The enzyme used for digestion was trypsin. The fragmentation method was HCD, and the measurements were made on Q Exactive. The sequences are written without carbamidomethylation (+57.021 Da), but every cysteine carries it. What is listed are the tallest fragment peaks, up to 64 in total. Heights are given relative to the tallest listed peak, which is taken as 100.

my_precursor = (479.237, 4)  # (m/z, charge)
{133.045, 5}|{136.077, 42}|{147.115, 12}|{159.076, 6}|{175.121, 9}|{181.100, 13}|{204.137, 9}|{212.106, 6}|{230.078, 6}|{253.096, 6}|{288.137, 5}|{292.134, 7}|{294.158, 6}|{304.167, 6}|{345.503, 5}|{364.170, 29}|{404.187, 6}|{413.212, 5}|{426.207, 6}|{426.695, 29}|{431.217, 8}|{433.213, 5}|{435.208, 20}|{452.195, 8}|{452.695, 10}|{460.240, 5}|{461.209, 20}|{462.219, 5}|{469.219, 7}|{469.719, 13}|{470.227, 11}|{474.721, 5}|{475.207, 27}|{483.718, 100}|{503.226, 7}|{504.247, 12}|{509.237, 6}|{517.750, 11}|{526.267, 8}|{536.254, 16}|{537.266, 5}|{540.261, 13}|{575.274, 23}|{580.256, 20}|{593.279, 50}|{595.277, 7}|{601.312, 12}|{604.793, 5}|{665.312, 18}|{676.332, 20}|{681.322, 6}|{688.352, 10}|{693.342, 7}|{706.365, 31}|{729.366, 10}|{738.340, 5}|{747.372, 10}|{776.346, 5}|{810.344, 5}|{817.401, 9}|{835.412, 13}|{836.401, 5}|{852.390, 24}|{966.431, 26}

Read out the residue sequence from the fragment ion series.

Taking the precursor at m/z 479.237 with its charge of 4+, we get a neutral mass of 1912.919 Da.

Beginning at water plus a proton (19.018), read the y ions from the C-terminus:
y1 147.115: +128.097 = K
y2 204.137: +57.022 = G
y3 364.170: +160.033 = C(+57.02)
y4 435.208: +71.038 = A
y5 536.254: +101.046 = T
y6 593.279: +57.025 = G
y7 706.365: +113.086 = L/I
y8 835.412: +129.047 = E
Taking the last y ion from MH+ leaves 1078.51 = an unread stretch

Stepping through the b ions from the N-terminus, beginning from a proton (1.007):
b? 294.158: +293.151 = a mass that would fit H + R
b? 431.217: +137.059 = H
b? 681.322: +250.105 = a mass that would fit S + Y
b? 738.340: +57.018 = G
b? 852.390: +114.050 = N
b? 966.431: +114.041 = N

b 966.431 plus y 835.412 differs from the neutral mass plus two protons by 113.09 = L/I

These steps get as far as <gap 293.151>H<gap 250.105>GNNLELGTACGK, leaving the gaps open. Leu and Ile weigh the same, so both are written L.

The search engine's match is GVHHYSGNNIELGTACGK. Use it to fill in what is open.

293.151 Da is GVH, whose residues add up to 293.149.
250.105 Da is YS, whose residues add up to 250.095.
The peptide's calculated mass is 1912.885 Da.

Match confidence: 99%
Labelled peaks: 133.045 is imm. C(cam), 136.077 is imm. Y, 147.115 is y1, 204.137 is y2, 288.137 is y6-H2O++, 294.158 is b3, 364.170 is y3, 413.212 is b4-H2O, 426.695 is b8++, 431.217 is b4, 435.208 is y4, 475.207 is b9-NH3++, 483.718 is b9++, 536.254 is y5, 537.266 is internal-VHHY, 540.261 is b10++, 575.274 is y6-H2O, 593.279 is y6, 681.322 is b6, 688.352 is y7-H2O, 706.365 is y7, 738.340 is b7, 817.401 is y8-H2O, 835.412 is y8, 852.390 is b8, 966.431 is b9